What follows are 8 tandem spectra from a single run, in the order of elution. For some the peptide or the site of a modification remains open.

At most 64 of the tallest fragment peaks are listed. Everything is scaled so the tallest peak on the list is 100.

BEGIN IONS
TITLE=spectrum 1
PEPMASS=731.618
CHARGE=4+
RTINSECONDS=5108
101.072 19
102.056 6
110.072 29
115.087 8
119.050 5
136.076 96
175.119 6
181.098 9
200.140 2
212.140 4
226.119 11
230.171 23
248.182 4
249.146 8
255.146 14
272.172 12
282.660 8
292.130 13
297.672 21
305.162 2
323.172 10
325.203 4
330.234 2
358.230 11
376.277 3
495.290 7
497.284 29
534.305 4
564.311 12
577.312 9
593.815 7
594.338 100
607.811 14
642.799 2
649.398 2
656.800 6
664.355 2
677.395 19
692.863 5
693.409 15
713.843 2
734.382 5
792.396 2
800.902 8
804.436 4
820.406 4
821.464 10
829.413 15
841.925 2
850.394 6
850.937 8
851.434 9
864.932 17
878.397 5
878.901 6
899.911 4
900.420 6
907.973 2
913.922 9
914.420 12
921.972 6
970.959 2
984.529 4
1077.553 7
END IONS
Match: [TMT6plex]-QHS[Phospho]LPSSEHLGTDGALYQVPPQPR
Match probability: 0.95
Elemental formula: C122[13C]4H197N35[15N]O42P
Explained intensity: 84%
Observed mass: 2922.443 Da
Fragment ions:
m/z 101.07: imm. Q
m/z 102.06: imm. E
m/z 110.07: imm. H
m/z 136.08: imm. Y
m/z 175.12: y1+
m/z 226.12: int(PQ)
m/z 230.17: tag ion
m/z 249.15: y4++
m/z 255.15: y2-NH3+
m/z 272.17: y2+
m/z 282.66: b3-H3PO4++
m/z 292.13: int(YQ)
m/z 297.67: y5++
m/z 323.17: int(PPQ)
m/z 330.23: a1+
m/z 358.23: b1+
m/z 495.29: b2+
m/z 497.28: y4+
m/z 564.31: b3-H3PO4+
m/z 577.31: y5-NH3+
m/z 594.34: y5+
m/z 607.81: b9-H3PO4++
m/z 656.80: b9++
m/z 664.36: b10-H3PO4++
m/z 677.40: b4-H3PO4+
m/z 692.86: b11-H3PO4++
m/z 693.41: y6+
m/z 800.90: b13-H3PO4++
m/z 804.44: y7-NH3+
m/z 821.46: y7+
m/z 829.41: b14-H3PO4++
m/z 864.93: b15-H3PO4++
m/z 878.40: b14++
m/z 878.90: b14++ iso1
m/z 913.92: b15++
m/z 914.42: b15++ iso1
m/z 984.53: y8+
m/z 1077.55: b8-H3PO4+

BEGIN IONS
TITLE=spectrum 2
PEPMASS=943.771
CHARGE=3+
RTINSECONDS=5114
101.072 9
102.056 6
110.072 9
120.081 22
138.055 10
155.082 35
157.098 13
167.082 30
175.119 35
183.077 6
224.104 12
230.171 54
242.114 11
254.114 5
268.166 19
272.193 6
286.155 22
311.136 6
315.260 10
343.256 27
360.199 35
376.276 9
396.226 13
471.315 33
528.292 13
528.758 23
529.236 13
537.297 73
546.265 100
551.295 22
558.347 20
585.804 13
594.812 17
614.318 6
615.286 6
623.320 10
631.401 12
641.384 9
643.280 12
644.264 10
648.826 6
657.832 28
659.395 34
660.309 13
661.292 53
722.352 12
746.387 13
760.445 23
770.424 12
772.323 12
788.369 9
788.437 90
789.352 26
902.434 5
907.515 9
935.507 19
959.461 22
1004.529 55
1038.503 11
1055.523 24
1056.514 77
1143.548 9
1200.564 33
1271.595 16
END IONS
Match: [TMT6plex]-LQSTEFS[Phospho]PSGSEAGSPGLQNGEGQR
Match probability: 0.98
Elemental formula: C111[13C]4H183N33[15N]O47P
Explained intensity: 57%
Observed mass: 2828.291 Da
Fragment ions:
m/z 101.07: imm. Q
m/z 102.06: imm. E
m/z 120.08: imm. F
m/z 155.08: int(PG)
m/z 175.12: y1+
m/z 224.10: int(PSG-H2O)
m/z 230.17: tag ion
m/z 242.11: int(PSG)
m/z 268.17: int(PGL)
m/z 286.16: y2-NH3+
m/z 315.26: a1+
m/z 343.26: b1+
m/z 360.20: y3+
m/z 396.23: int(PGLQ)
m/z 471.32: b2+
m/z 529.24: y5-NH3+
m/z 546.27: y5+
m/z 558.35: b3+
m/z 631.40: a4+
m/z 641.38: b4-H2O+
m/z 643.28: y6-NH3+
m/z 659.40: b4+
m/z 660.31: y6+
m/z 760.45: a5+
m/z 770.42: b5-H2O+
m/z 788.37: y7+
m/z 788.44: b5+
m/z 907.52: a6+
m/z 935.51: b6+
m/z 1004.53: b7-H3PO4+
m/z 1038.50: y10-NH3+
m/z 1055.52: y10+

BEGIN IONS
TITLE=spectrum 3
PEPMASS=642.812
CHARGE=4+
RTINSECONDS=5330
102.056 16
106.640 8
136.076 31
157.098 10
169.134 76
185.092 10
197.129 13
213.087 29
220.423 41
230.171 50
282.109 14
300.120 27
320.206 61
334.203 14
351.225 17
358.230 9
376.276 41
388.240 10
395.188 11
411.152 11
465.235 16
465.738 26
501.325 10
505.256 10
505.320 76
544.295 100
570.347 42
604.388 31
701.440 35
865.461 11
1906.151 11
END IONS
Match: [TMT6plex]-ASLS[Phospho]PM[Oxidation]DEPVPDSESPVEK[TMT6plex]
Match probability: 0.90
Elemental formula: C101[13C]8H177N22[15N]2O42PS
Explained intensity: 43%
Observed mass: 2567.219 Da
Fragment ions:
m/z 102.06: imm. E
m/z 230.17: tag ion
m/z 282.11: int(PDS-H2O)
m/z 300.12: int(PDS)
m/z 351.23: y4++
m/z 376.28: y1+
m/z 388.24: b2+
m/z 501.33: b3+
m/z 505.32: y2+
m/z 570.35: b4-H3PO4+
m/z 604.39: y3+
m/z 701.44: y4+

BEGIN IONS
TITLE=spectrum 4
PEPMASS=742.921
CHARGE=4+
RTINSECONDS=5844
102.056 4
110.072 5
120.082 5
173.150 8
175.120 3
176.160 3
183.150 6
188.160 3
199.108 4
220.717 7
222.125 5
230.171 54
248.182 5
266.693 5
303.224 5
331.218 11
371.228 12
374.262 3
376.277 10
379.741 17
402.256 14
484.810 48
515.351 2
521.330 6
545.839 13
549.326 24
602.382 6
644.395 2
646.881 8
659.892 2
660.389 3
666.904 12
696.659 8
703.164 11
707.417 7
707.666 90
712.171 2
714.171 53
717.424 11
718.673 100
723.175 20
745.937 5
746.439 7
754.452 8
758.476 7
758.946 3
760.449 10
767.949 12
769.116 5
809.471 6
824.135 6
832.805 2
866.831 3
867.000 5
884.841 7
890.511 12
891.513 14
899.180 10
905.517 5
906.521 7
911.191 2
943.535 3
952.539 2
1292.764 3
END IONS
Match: [TMT6plex]-TAFPSK[TMT6plex]LETTPTTS[Phospho]PLPERK[TMT6plex]
Match probability: 0.80
Competing matches: [TMT6plex]-TAFPSK[TMT6plex]LETTPTT[Phospho]SPLPERK[TMT6plex], probability 0.10
Observed mass: 2967.655 Da
Fragment ions (first sequence):
m/z 102.06: imm. E
m/z 120.08: imm. F
m/z 230.17: tag ion
m/z 266.69: y2++
m/z 303.22: a1+
m/z 331.22: b1+
m/z 371.23: y4-NH3++
m/z 374.26: a2+
m/z 376.28: y1+
m/z 379.74: y4++
m/z 402.26: b2+
m/z 484.81: y6++
m/z 515.35: y2-NH3+
m/z 521.33: a3+
m/z 545.84: b6++
m/z 549.33: b3+
m/z 602.38: b7++
m/z 644.40: y3-NH3+
m/z 666.90: b8++
m/z 717.42: b9++
m/z 758.48: y4+
m/z 758.95: b10-H2O++
m/z 767.95: b10++
m/z 867.00: b12++

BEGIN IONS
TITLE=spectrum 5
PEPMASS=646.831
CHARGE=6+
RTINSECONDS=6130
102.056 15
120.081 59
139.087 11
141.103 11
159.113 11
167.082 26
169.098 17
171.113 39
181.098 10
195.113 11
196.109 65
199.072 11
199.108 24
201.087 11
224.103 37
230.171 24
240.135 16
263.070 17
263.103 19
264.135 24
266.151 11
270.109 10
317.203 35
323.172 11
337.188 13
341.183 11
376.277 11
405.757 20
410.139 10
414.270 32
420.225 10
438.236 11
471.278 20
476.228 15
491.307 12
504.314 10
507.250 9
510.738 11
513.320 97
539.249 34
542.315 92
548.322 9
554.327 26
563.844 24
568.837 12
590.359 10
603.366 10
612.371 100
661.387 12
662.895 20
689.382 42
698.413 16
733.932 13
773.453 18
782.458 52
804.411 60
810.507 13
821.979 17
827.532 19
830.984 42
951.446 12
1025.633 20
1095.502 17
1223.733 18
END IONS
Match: [TMT6plex]-SPGAFDM[Oxidation]SGVGGSLAESVGS[Phospho]PPPAATPTPTPPTRK[TMT6plex]
Match probability: 0.40
Competing matches: [TMT6plex]-SPGAFDM[Oxidation]S[Phospho]GVGGSLAESVGSPPPAATPTPTPPTRK[TMT6plex], probability 0.30; [TMT6plex]-SPGAFDM[Oxidation]SGVGGS[Phospho]LAESVGSPPPAATPTPTPPTRK[TMT6plex], probability 0.15; [TMT6plex]-SPGAFDM[Oxidation]SGVGGSLAES[Phospho]VGSPPPAATPTPTPPTRK[TMT6plex], probability 0.10
Observed mass: 3874.942 Da
Fragment ions (first sequence):
m/z 102.06: imm. E
m/z 120.08: imm. F
m/z 141.10: int(PA-CO)
m/z 169.10: int(PA)
m/z 171.11: int(TP-CO)
m/z 181.10: int(TP-H2O)
m/z 195.11: int(PP)
m/z 199.11: int(TP)
m/z 201.09: int(AE)
m/z 230.17: tag ion
m/z 240.14: int(PAA)
m/z 263.07: int(DM[Oxidation])
m/z 263.10: int(FD)
m/z 266.15: int(PPA)
m/z 317.20: b1+
m/z 337.19: int(PPAA)
m/z 341.18: int(PAAT)
m/z 376.28: y1+
m/z 405.76: y5-NH3++
m/z 410.14: int(FDM[Oxidation])
m/z 414.27: y5++
m/z 438.24: int(PPAAT)
m/z 471.28: b3+
m/z 504.31: y7-H2O++
m/z 513.32: y7++
m/z 542.32: b4+
m/z 554.33: y14+++
m/z 563.84: y8++
m/z 603.37: y9-H2O++
m/z 612.37: y9++
m/z 661.39: a5+
m/z 662.90: y10++
m/z 689.38: b5+
m/z 698.41: y11++
m/z 733.93: y12++
m/z 773.45: y13-H2O++
m/z 782.46: y13++
m/z 804.41: b6+
m/z 810.51: y5-NH3+
m/z 821.98: y14-H2O++
m/z 827.53: y5+
m/z 830.98: y14++
m/z 951.45: b7+
m/z 1025.63: y7+
m/z 1095.50: b9+
m/z 1223.73: y9+

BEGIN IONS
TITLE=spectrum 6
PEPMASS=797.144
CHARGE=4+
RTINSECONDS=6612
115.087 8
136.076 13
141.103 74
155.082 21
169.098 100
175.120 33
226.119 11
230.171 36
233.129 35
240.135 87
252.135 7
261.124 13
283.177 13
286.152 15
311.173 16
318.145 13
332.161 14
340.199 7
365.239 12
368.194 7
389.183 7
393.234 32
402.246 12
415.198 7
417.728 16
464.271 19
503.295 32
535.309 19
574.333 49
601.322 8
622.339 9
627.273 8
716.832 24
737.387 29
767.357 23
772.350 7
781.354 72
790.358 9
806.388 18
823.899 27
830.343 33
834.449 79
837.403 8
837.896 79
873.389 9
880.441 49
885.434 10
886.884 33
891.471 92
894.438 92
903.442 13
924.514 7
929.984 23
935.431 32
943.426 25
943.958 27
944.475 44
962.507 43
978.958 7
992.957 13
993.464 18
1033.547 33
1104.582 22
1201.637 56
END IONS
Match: [TMT6plex]-YAASDS[Phospho]EPERDELLVPAAAGPYATVQR
Match probability: 0.60
Competing matches: [TMT6plex]-YAAS[Phospho]DSEPERDELLVPAAAGPYATVQR, probability 0.40
Observed mass: 3184.547 Da
Fragment ions (first sequence):
m/z 136.08: imm. Y
m/z 141.10: int(PA-CO)
m/z 155.08: int(GP)
m/z 169.10: int(PA)
m/z 175.12: y1+
m/z 226.12: int(AGP)
m/z 230.17: tag ion
m/z 233.13: int(PY-CO)
m/z 240.14: int(PAA)
m/z 261.12: int(PY)
m/z 286.15: y2-NH3+
m/z 311.17: int(PAAA)
m/z 318.15: int(GPY)
m/z 332.16: int(PYA)
m/z 365.24: a1+
m/z 368.19: int(PAAAG)
m/z 389.18: int(AGPY)
m/z 393.23: b1+
m/z 402.25: y3+
m/z 417.73: y7++
m/z 464.27: b2+
m/z 503.30: y4+
m/z 535.31: b3+
m/z 574.33: y5+
m/z 601.32: y12++
m/z 622.34: b4+
m/z 627.27: int(PERDE)
m/z 716.83: b11-H3PO4++
m/z 781.35: b12-H3PO4++
m/z 806.39: b6-H3PO4+
m/z 830.34: b12++
m/z 834.45: y7+
m/z 837.90: b13-H3PO4++
m/z 886.88: b13++
m/z 891.47: y8+
m/z 894.44: b14-H3PO4++
m/z 935.43: b7-H3PO4+
m/z 943.43: b14++
m/z 962.51: y9+
m/z 992.96: b15++
m/z 993.46: b15++ iso1
m/z 1033.55: y10+
m/z 1104.58: y11+
m/z 1201.64: y12+

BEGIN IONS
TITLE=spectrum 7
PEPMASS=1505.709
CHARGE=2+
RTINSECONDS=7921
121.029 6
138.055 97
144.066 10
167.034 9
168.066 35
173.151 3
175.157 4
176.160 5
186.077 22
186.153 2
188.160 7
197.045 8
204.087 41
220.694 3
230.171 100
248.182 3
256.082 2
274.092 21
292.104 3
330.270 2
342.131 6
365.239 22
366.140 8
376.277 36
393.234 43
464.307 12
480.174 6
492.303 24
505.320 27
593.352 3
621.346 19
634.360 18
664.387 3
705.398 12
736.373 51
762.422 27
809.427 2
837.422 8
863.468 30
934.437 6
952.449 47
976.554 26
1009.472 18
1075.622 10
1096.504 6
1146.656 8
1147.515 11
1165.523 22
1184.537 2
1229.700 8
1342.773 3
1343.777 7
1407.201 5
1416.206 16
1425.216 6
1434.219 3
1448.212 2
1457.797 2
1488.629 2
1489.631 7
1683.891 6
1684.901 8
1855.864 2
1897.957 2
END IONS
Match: [TMT6plex]-YVEDTDGSS[Phospho]PEDLM[Oxidation]AVLTGAEEK[TMT6plex]
Match probability: 0.98
Elemental formula: C119[13C]8H203N26[15N]2O51PS
Explained intensity: 61%
Observed mass: 3009.403 Da
Fragment ions:
m/z 230.17: tag ion
m/z 342.13: int(PED)
m/z 365.24: a1+
m/z 376.28: y1+
m/z 393.23: b1+
m/z 464.31: a2+
m/z 492.30: b2+
m/z 505.32: y2+
m/z 593.35: a3+
m/z 621.35: b3+
m/z 634.36: y3+
m/z 705.40: y4+
m/z 736.37: b4+
m/z 762.42: y5+
m/z 809.43: a5+
m/z 837.42: b5+
m/z 863.47: y6+
m/z 934.44: b6-H2O+
m/z 952.45: b6+
m/z 976.55: y7+
m/z 1009.47: b7+
m/z 1075.62: y8+
m/z 1096.50: b8+
m/z 1146.66: y9+
m/z 1165.52: b9-H3PO4+
m/z 1229.70: y10-CH4SO+
m/z 1342.77: y11-CH4SO+

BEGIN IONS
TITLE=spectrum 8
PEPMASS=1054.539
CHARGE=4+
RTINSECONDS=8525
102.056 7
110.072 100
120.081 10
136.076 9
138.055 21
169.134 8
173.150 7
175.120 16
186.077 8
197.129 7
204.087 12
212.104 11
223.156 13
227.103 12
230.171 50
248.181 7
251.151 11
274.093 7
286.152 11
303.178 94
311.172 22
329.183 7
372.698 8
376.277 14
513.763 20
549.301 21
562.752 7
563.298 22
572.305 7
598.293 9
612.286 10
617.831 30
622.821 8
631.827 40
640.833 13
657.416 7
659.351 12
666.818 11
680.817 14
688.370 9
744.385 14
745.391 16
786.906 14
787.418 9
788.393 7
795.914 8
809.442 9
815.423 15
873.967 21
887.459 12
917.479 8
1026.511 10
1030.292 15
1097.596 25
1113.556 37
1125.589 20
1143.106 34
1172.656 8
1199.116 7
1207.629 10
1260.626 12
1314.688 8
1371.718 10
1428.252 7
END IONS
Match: [TMT6plex]-DRSS[Phospho]SAPNVHINTIEPVNIDEK[TMT6plex]FPEVELQDQR
Match probability: 0.45
Competing matches: [TMT6plex]-DRS[Phospho]SSAPNVHINTIEPVNIDEK[TMT6plex]FPEVELQDQR, probability 0.35; [TMT6plex]-DRSSS[Phospho]APNVHINTIEPVNIDEK[TMT6plex]FPEVELQDQR, probability 0.20
Observed mass: 4214.127 Da
Fragment ions (first sequence):
m/z 102.06: imm. E
m/z 110.07: imm. H
m/z 120.08: imm. F
m/z 169.13: int(PV-CO)
m/z 175.12: y1+
m/z 197.13: int(PV)
m/z 212.10: int(PN)
m/z 227.10: int(EP)
m/z 230.17: tag ion
m/z 251.15: b2++
m/z 286.15: y2-NH3+
m/z 303.18: y2+
m/z 311.17: int(PNV)
m/z 329.18: b4-H3PO4++
m/z 372.70: b5-H3PO4++
m/z 513.76: b8-H3PO4++
m/z 562.75: b8++
m/z 563.30: b9-H3PO4++
m/z 612.29: b9++
m/z 631.83: b10-H3PO4++
m/z 659.35: y5+
m/z 680.82: b10++
m/z 688.37: b11-H3PO4++
m/z 744.39: b5-H3PO4+
m/z 745.39: b12-H3PO4++
m/z 788.39: y6+
m/z 795.91: b13-H3PO4++
m/z 809.44: y11++
m/z 815.42: b6-H3PO4+
m/z 873.97: y12++
m/z 887.46: y7+
m/z 1026.51: b8-H3PO4+
m/z 1113.56: y9+
m/z 1125.59: b9-H3PO4+
m/z 1143.11: y17++
m/z 1199.12: y18-NH3++
m/z 1207.63: y18++
m/z 1260.63: y10+
m/z 1314.69: y20++
m/z 1371.72: y21++
m/z 1428.25: y22++

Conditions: The sample derives from Mus musculus. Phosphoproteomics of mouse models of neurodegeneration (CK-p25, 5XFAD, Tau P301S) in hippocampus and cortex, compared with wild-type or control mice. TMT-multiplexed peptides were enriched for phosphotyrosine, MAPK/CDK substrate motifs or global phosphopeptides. Sample details: method: TMT labelled, phosphopeptide enrichment, LC-MS/MS. Digest: trypsin. The fragmentation method was HCD.